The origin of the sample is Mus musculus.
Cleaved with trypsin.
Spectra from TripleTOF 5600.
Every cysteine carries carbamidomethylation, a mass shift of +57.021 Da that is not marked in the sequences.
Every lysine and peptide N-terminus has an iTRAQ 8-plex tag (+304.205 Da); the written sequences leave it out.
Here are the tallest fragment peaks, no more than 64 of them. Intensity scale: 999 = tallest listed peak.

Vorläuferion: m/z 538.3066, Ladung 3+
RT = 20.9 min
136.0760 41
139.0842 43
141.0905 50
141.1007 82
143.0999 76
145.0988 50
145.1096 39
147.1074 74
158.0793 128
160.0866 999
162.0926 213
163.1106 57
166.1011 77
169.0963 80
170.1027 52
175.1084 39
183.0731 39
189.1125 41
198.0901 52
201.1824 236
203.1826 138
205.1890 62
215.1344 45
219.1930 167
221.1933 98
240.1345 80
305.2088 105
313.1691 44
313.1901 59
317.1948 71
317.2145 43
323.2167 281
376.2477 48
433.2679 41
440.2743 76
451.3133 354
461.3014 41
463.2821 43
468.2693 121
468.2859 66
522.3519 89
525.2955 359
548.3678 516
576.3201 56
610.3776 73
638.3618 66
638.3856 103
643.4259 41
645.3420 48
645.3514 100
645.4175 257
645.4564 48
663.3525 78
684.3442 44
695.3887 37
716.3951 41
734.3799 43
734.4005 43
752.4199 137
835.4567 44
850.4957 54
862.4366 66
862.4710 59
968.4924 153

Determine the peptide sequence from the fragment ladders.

The precursor ion at m/z 538.3066 carries charge 3+, so its neutral mass is 1611.898 Da.

y series from the C-terminal end, starting value H2O + H+ (19.018):
y1 451.3133: +432.2955 = K(+304.21)
y2 548.3678: +97.0545 = P
y3 645.4175: +97.0497 = P
Taking the last y ion from MH+ leaves 967.49 = unidentified residues

b ions: N-terminus first, starting mass one proton (1.007):
b1 468.2693: +467.2620 = Y with the terminal +304.21
b2 525.2955: +57.0262 = G
b3 638.3856: +113.0901 = L/I
b4 752.4199: +114.0343 = N
b6 968.4924: +216.0725 = a mass that would fit D + T, or E + S
MH+ minus water minus the last b ion: 626.40 = unidentified residues

Together the steps give YGLN[216.0725]PPK, with each open stretch written as its mass. Mass does not tell L from I, so L stands for either.

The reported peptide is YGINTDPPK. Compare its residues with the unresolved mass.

Gap 216.0725 -> TD (216.075)
Whole peptide: calculated 1611.908 Da, measured 1611.898.

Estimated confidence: near certain
Matched peaks:
451.3133  y1
548.3678  y2
645.4175  y3
323.2167  y3++
468.2693  b1
525.2955  b2
638.3856  b3
752.4199  b4
968.4924  b6
734.4005  b4-H2O
835.4567  b5-H2O
440.2743  a1
610.3776  a3
136.0760  Y immonium
305.2088  intact tag